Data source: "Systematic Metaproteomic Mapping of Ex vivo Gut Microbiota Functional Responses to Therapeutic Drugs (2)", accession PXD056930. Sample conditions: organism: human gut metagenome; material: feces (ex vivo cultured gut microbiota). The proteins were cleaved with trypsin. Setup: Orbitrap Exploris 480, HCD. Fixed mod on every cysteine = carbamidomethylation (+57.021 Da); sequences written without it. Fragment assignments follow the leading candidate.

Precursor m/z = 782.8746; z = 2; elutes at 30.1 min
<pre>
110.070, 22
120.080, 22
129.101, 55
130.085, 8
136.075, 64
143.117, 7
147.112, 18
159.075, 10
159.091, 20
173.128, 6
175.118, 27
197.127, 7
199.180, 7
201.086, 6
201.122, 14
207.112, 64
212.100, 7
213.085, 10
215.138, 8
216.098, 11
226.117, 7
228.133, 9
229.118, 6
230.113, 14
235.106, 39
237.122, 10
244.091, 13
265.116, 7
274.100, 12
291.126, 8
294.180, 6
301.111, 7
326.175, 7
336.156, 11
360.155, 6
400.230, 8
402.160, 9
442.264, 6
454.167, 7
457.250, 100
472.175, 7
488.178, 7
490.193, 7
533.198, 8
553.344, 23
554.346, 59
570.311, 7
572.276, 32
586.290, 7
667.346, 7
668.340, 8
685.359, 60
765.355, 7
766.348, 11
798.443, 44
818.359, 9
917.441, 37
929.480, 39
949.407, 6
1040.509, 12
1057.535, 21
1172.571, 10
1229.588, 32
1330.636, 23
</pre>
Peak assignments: y1 +R at 175.118, y3 +PQ at 400.230, y4 +G at 457.250, y5 +D at 572.276, y6 +L at 685.359, y7 +I at 798.443, y8 +M at 929.480, y9 +Q at 1057.535, y10 +D at 1172.571, y11 +G at 1229.588, y12 +T at 1330.636, b2 +AY at 235.106, b3 +T at 336.156, y6-H2O at 667.346, y6-NH3 at 668.340, y9-NH3 at 1040.509, b5-H2O at 490.193, a2 at 207.112, int TG at 159.075, int LD-CO at 201.122, int DQ-CO at 216.098, int PQ at 226.117, int LD at 229.118, int YT-CO at 237.122, int DQ at 244.091, int YT at 265.116, int TGD at 274.100, int GDQ at 301.111, int TGDQ at 402.160, imm. Y at 136.075
Assignment: AYTGDQMILDGPQR
How sure: 0.99
Modifications: none
Matched intensity: 61%
Bonds covered: 11 of 13
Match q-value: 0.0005
Measured neutral mass: 1563.735 Da
Peptide ends: one end was not made by the enzyme
Residues whose order the peaks leave open: A1-Y2, P12-Q13